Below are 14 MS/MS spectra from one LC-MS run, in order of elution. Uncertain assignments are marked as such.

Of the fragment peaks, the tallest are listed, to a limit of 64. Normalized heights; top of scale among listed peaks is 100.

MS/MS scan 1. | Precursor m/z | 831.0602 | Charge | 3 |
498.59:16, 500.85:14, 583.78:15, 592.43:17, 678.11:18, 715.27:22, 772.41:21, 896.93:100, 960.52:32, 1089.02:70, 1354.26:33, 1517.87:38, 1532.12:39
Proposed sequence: ANEGNNVDTGHHGEVTSGVGAAIER
Est. probability: 0.60
Peak labels: y10 at 960.52; y18^2+ at 896.93; y22^2+ at 1089.02

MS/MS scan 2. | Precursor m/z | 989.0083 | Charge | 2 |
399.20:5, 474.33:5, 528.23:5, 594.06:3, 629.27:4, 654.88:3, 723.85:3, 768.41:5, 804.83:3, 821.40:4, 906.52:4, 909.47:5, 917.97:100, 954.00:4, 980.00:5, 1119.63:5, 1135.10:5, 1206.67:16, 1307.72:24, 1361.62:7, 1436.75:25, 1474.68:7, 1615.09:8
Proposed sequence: AAPSDVETSSKDESVLITK
Est. probability: 0.90
Peak labels: y4 at 474.33; y10 at 1119.63; y11 at 1206.67; y12 at 1307.72; y13 at 1436.75; y14^2+ at 768.41; y17^2+ at 917.97; prec-H2O^2+ at 980.00; int PSDVE at 528.23

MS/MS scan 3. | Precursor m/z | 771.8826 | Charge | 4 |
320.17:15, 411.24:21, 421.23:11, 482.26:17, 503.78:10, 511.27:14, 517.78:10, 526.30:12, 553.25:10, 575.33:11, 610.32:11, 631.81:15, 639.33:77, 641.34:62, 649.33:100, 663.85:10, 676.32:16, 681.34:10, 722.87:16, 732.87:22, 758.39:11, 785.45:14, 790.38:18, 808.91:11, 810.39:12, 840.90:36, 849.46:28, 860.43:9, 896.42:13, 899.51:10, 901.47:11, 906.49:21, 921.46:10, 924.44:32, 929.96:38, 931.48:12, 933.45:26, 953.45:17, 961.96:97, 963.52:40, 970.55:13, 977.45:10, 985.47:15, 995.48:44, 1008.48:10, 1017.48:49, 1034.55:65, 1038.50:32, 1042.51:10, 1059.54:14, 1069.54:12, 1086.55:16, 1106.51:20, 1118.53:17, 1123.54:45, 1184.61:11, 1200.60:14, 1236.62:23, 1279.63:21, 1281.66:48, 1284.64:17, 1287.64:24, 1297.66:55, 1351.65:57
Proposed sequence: IM(ox)IHQPLGGAQGGQTDIDIQANEM(ox)LHHK
Est. probability: 0.99
Peak labels: y3 at 421.23; y5 at 681.34; y6 at 810.39; y7 at 924.44; y8 at 995.48; y9 at 1123.54; y10 at 1236.62; y11 at 1351.65; y11^2+ at 676.32; y12^2+ at 732.87; y13^2+ at 790.38; y14^2+ at 840.90; y16^2+ at 933.45; y17^2+ at 961.96; y21^2+ at 1118.53; y24^2+ at 1287.64; b4 at 511.27; b5 at 639.33; b5^2+ at 320.17; b7 at 849.46; b8 at 906.49; b9 at 963.52; b9^2+ at 482.26; b10 at 1034.55; b10^2+ at 517.78; b12^2+ at 610.32; y8-CH4SO at 931.48; y8-H2O at 977.45; y9-CH4SO at 1059.54; y9-NH3 at 1106.51; y13-CH4SO^2+ at 758.39; y14-CH4SO^2+ at 808.91; y15-NH3^2+ at 896.42; y17-CH4SO^2+ at 929.96; y17-NH3^2+ at 953.45; y18-NH3^2+ at 1017.48; b5-CH4SO at 575.33; b9-CH4SO at 899.51; b10-CH4SO at 970.55

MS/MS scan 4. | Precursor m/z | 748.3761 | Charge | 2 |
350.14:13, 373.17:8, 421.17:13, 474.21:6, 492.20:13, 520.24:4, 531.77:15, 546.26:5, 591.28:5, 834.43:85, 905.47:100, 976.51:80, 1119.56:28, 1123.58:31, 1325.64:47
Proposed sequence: AVSDFAASPSTSISR
Est. probability: 0.90
Peak labels: y8 at 834.43; y9 at 905.47; y10 at 976.51; y11 at 1123.58; y13 at 1325.64; b5 at 520.24; b6 at 591.28; int SDF at 350.14; int SDFA at 421.17

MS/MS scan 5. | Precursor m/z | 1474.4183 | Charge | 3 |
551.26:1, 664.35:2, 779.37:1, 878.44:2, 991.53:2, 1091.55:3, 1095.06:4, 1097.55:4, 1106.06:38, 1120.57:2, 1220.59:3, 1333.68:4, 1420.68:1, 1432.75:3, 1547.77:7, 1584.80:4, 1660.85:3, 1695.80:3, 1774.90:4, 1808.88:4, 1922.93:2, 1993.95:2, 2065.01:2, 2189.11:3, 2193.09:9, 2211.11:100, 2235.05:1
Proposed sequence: AALDQNHLKQLEGSQFGFLLQMGTHQFSVM(ox)FLHYILSR
Est. probability: 0.30
Alternative assignments: AALDQNHLKQLEGSQFGFLLQM(ox)GTHQFSVMFLHYILSR (prob. 0.20); MLTATGPVGQTHWTDSTANNPSPPANSADVQLKQELGAIFKK (prob. 0.05)
Peak labels for the leading candidate: b9 at 991.53; b20 at 2211.11; b20^2+ at 1106.06; y17-H2O at 2065.01; y18-H2O at 2193.09; b20-NH3^2+ at 1097.55; b32-NH3^2+ at 1808.88

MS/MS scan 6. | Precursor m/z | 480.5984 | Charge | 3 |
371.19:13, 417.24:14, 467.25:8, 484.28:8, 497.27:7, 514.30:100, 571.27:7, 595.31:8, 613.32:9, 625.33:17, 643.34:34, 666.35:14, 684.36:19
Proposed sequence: QELLEAIEPLER
Est. probability: 0.99
Peak labels: y4 at 514.30; y5 at 643.34; b3 at 371.19; b4 at 484.28; b5 at 613.32; b6 at 684.36; y4-NH3 at 497.27; y5-H2O at 625.33; b4-NH3 at 467.25; b5-H2O at 595.31; b6-H2O at 666.35

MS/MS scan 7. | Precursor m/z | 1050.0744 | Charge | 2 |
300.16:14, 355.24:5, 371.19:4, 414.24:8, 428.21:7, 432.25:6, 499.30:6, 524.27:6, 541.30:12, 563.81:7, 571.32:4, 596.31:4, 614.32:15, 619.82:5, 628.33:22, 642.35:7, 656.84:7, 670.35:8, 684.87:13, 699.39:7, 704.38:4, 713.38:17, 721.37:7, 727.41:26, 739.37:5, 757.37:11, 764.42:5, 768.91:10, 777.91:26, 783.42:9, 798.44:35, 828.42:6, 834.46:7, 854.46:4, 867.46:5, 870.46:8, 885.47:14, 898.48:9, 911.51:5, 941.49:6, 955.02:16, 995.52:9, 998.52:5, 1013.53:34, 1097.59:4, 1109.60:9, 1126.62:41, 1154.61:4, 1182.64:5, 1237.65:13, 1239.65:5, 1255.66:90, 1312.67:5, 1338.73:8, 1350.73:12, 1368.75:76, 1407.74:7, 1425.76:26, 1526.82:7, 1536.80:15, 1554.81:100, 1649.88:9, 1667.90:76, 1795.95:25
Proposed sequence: KQLEDIASQLELGEIQLAT
Est. probability: 0.99
Peak labels: y4 at 432.25; b5 at 614.32; b6 at 727.41; b7 at 798.44; b8 at 885.47; b9 at 1013.53; b10 at 1126.62; b10^2+ at 563.81; b11 at 1255.66; b11^2+ at 628.33; b12 at 1368.75; b12^2+ at 684.87; b13 at 1425.76; b13^2+ at 713.38; b14 at 1554.81; b14^2+ at 777.91; b15 at 1667.90; b15^2+ at 834.46; b16 at 1795.95; b16^2+ at 898.48; b17^2+ at 955.02; b5-H2O at 596.31; b8-H2O at 867.46; b9-H2O at 995.52; b10-NH3 at 1109.60; b11-H2O at 1237.65; b11-NH3^2+ at 619.82; b12-H2O at 1350.73; b13-H2O^2+ at 704.38; b14-H2O at 1536.80; b14-H2O^2+ at 768.91; b15-H2O at 1649.88; a14 at 1526.82; int DIA at 300.16

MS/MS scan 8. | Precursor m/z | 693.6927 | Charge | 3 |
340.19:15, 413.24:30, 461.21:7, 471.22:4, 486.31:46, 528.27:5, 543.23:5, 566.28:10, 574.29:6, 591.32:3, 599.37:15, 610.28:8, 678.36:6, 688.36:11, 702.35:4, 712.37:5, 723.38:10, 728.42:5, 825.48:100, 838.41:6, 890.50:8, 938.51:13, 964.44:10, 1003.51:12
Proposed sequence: YFIGELDESSLPEIPELK
Est. probability: 0.90
Peak labels: y5 at 599.37; y6 at 728.42; y7 at 825.48; y7^2+ at 413.24; b5 at 610.28; b6 at 723.38; b7 at 838.41; int PEIPE at 566.28

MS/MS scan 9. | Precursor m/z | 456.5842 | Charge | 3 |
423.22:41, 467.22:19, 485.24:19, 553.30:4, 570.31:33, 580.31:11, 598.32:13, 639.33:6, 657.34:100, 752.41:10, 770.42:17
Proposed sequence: QVAGEILSFFTR
Est. probability: 0.90
Peak labels: y4 at 570.31; y5 at 657.34; y6 at 770.42; b5 at 485.24; b6 at 598.32; y5-H2O at 639.33; y6-H2O at 752.41; b5-H2O at 467.22; b6-H2O at 580.31

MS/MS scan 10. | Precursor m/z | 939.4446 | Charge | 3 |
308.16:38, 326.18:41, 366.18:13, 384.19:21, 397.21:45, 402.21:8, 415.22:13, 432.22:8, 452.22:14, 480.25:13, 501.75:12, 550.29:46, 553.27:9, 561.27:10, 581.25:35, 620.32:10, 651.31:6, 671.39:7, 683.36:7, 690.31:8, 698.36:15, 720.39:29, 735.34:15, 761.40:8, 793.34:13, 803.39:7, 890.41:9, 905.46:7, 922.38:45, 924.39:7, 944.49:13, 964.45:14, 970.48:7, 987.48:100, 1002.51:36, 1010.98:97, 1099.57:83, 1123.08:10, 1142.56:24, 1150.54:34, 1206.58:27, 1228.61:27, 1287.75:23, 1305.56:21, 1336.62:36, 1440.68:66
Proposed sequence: ADAFEYADQVLEKWYPSIEEGNNK
Est. probability: 0.90
Peak labels: y4 at 432.22; y5 at 561.27; y6 at 690.31; y7 at 803.39; y7^2+ at 402.21; y8 at 890.41; y9 at 987.48; y10 at 1150.54; y11 at 1336.62; y20^2+ at 1206.58

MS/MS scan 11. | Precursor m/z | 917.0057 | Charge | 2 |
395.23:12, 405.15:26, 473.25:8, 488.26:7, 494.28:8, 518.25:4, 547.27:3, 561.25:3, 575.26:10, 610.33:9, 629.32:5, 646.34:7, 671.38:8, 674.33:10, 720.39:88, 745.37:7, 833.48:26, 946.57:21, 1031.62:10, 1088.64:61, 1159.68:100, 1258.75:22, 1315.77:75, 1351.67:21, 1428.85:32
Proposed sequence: FPLC(cam)GVFIDKHKMLK
Est. probability: 0.60
Peak labels: y9 at 1159.68; y10 at 1258.75; y11 at 1315.77; b4 at 518.25; b5 at 575.26; b6 at 674.33; a5 at 547.27

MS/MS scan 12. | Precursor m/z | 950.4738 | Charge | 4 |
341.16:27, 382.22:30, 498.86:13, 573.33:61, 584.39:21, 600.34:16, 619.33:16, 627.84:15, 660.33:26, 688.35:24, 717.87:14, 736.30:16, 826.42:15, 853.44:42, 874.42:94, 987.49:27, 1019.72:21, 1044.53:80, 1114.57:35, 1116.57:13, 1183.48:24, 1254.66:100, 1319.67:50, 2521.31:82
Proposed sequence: ATWLPGLNPPPYLDGNLAGDYGFDPLGLGEDPESLK
Est. probability: 0.60
Peak labels: y5 at 573.33; y6 at 688.35; y8 at 874.42; y9 at 987.49; y10 at 1044.53; y12 at 1254.66; y12^2+ at 627.84; b8 at 853.44; b3-H2O at 341.16

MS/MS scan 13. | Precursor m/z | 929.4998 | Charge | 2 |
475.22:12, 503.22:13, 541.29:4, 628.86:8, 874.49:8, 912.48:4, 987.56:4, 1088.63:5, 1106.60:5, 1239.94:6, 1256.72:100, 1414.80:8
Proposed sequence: (pyro)-QLDYVPATISALEEVVK
Est. probability: 0.90
Peak labels: y8 at 874.49; y9 at 987.56; y10 at 1088.63; y12 at 1256.72; y12^2+ at 628.86; b4 at 503.22; a4 at 475.22

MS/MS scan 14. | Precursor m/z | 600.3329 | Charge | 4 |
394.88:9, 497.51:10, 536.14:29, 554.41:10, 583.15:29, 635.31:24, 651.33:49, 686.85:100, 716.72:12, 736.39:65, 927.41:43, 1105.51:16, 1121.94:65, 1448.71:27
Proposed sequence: VKTVIDASLVAGFTIRYGESGSK
Est. probability: 0.60
Peak labels: y12^2+ at 651.33; y13^2+ at 686.85; y14^2+ at 736.39

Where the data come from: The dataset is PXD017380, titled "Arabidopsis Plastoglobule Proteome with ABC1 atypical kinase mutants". Origin (species): Arabidopsis thaliana. Experimental condition: strain: Col-0; time: 2.5 weeks growth; medium: soil, 16 hour photoperiod. Proteins were proteolysed with trypsin. Instrument used: Q Exactive.